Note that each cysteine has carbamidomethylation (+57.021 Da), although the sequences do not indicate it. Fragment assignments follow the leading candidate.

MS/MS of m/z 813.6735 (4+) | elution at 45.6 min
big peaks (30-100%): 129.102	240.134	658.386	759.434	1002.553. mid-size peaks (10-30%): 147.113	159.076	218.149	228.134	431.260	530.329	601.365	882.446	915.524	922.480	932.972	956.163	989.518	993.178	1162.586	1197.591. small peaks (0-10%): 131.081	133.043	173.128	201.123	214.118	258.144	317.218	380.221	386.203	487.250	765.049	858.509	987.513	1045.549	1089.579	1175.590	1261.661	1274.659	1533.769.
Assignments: 759.434 y8+; 658.386 y7+; 240.134 b3-H2O+; 129.102 y1-H2O+; 1002.553 y11+; 1162.586 y12+; 989.518 y20++; 431.260 y4+; 915.524 y10+; 956.163 y29+++; 530.329 y5+; 228.134 internal VQ; 932.972 y19++; 1197.591 b24++; 601.365 y6+; 159.076 b2+; 218.149 y2+; 882.446 y18++; 147.113 y1+; 922.480 y28+++; 858.509 y9+; 201.123 y2-NH3+; 380.221 y8++; 386.203 b4+; 133.043 immonium C(cam); 1274.659 b13+; 1261.661 y13+; 258.144 b3+; 317.218 y3+; 1089.579 y22++; 1175.590 b12+; 131.081 a2+; 1045.549 b21++; 214.118 internal VN; 487.250 b5+
Likeliest peptide: GTVQTGVDTSKTVLTGTKDTVCSGVTGAVNVAK (0.99)
PTMs: only the fixed ones
Theoretical neutral mass: 3250.6715 Da
Bond coverage: 22 of 32
Species: Homo sapiens
Measured neutral mass: 3250.665 Da
Order not shown by the fragments: G1-T2, G6-K11, G16-T20

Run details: The origin of the sample is Homo sapiens. The sample: material: right atrium biopsy; clinical group: mitral valve regurgitation; fraction: 3. The proteins were cleaved with trypsin. The spectra come from Q Exactive, and fragmentation was by HCD.